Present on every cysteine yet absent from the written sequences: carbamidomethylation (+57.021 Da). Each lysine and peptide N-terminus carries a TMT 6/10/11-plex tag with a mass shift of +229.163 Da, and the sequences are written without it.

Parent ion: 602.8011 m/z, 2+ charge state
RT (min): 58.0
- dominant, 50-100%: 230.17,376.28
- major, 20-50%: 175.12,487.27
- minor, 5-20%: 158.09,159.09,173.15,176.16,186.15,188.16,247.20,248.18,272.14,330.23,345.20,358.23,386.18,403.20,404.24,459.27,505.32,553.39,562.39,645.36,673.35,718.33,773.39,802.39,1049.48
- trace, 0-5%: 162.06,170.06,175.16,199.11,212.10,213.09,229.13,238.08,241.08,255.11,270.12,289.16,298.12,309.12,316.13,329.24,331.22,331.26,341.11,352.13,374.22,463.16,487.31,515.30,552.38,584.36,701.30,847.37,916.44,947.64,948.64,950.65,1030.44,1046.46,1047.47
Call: QEWENNR [secure]
Error: +3.4 ppm; Matched intensity: 51%; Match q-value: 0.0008; From protein: Carboxypeptidase D (Cpd, O89001); Protein positions: 363-369; Observed mass: 1203.588 Da; Residues the ladder does not order: none
Peak labels:
ion	m/z
whole tag	230.17
y(1)	175.12
b(2)	487.27
b(1)	358.23
W immonium	159.09
y(1)-NH3	158.09
a(1)	330.23
y(3)	403.20
b(3)	673.35
a(2)	459.27
y(3)-NH3	386.18
b(4)	802.39
y(5)	718.33
y(2)-NH3	272.14
a(3)	645.36
y(6)	847.37
b(5)	916.44
y(2)	289.16
y(5)-NH3	701.30

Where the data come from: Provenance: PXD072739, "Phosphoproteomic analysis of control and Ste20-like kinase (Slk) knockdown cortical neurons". The sample material stems from Mus musculus. The study asks which phosphorylation sites in mouse cortical neurons depend on the kinase SLK. Cultured neurons were transduced with control or shRNA against Slk lentivirus (5 replicates each), TMT10plex-labelled, combined, phospho-enriched and fractionated, so each run holds all conditions mixed. Conditions of this sample: material: cultured cortical neurons; time: 14-15 days in vitro; medium: Basal Medium Eagle with B-27, FBS, glucose, L-glutamine; extract: phosphopeptide enrichment; mixed conditions: control vector (channels 126-128C) and Slk knockdown shRNA (channels 129N-131). Proteins were proteolysed with trypsin. Data were collected with HCD fragmentation on Q Exactive.